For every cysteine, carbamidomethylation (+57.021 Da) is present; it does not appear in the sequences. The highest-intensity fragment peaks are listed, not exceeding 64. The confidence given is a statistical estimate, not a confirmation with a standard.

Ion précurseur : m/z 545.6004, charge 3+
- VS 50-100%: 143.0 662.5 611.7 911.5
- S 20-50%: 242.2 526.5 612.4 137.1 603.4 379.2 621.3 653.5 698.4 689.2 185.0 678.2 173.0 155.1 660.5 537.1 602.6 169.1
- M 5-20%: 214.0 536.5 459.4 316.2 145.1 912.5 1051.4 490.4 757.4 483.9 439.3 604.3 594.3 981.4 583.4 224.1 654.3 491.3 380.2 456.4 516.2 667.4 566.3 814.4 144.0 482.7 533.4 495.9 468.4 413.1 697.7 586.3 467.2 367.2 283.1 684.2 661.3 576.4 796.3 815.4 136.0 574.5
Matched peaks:
137.1,y1-H2O
143.0,b2
155.1,y1
214.0,b3
224.1,y2-H2O
242.2,y2
379.2,y3
456.4,y8++
526.5,y10-H3PO4++
583.4,y11-H3PO4++
611.7,y12-H3PO4++
621.3,y5
662.5,y13-H3PO4++
757.4,y6
814.4,y7
911.5,y8
912.5,y8 13C
Sequences that fit:
1) AAATGNAS(ph)PGK(+8)LEHSK(+8)	confident
PTMs: phosphorylation on S8, a heavy SILAC label on K11 and a heavy SILAC label on K16
Monoisotopic mass: 1633.7796 Da
Mass error: -0.1 ppm
Matched intensity: 42%
Backbone bonds with an ion: 9 of 15
Protein: Lysine-specific histone demethylase 2 (KDM1B, Q8NB78)
Location: 240-255

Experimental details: Sample source (organism): Homo sapiens. MS instrument: Orbitrap Fusion. The fragment scans are low resolution (about ±0.5 m/z).